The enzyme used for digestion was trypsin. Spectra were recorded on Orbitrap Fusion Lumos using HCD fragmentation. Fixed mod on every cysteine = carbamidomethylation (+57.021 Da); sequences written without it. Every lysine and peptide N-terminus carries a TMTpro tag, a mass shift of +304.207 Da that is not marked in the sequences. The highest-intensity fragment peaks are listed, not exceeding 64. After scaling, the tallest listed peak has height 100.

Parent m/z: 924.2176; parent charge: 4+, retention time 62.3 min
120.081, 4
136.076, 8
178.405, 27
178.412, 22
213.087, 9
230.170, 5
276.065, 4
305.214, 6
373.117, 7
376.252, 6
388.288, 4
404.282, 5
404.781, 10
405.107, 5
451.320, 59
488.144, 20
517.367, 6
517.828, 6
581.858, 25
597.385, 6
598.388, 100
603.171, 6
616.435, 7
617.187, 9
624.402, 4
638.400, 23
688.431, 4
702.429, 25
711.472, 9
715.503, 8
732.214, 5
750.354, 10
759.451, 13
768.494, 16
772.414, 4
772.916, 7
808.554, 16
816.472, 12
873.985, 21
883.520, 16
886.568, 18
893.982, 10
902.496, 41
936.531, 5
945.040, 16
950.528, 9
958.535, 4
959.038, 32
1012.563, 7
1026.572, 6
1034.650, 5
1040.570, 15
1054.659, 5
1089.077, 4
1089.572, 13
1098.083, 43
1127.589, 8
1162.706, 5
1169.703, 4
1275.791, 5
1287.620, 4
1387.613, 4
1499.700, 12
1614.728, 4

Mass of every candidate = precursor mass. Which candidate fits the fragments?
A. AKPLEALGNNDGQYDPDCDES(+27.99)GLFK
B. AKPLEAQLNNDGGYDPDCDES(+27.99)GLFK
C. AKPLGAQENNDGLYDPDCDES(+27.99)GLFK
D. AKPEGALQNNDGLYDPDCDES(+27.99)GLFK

Answer: D

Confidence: good, 90%
Peak assignments:
y2+: 598.388
y1+: 451.320
b15++: 1098.083
b12++: 902.496
b13++: 959.038
b6++: 581.858
b8++: 702.429
b7++: 638.400
b11++: 873.985
int. DPDC: 488.144
y5+: 883.520
y4+: 768.494
b2+: 808.554
b14++: 1040.570
b15-NH3++: 1089.572
b9++: 759.451
b10++: 816.472
y10+: 1499.700
b2++: 404.781
y10++: 750.354
b12-NH3++: 893.982
y3+: 711.472
int. PDCDE: 617.187
b13-NH3++: 950.528
int. DP: 213.087
y7+: 1127.589
imm Y: 136.076
int. PDC: 373.117
y6+: 1012.563
b4++: 517.828
intact tag: 305.214
b1+: 376.252
b7+: 1275.791
int. PDCDES(+27.99): 732.214
int. CDE: 405.107
b6+: 1162.706
b4+: 1034.650
y8+: 1287.620
y11+: 1614.728
int. DC: 276.065
b15-H2O++: 1089.077
imm F: 120.081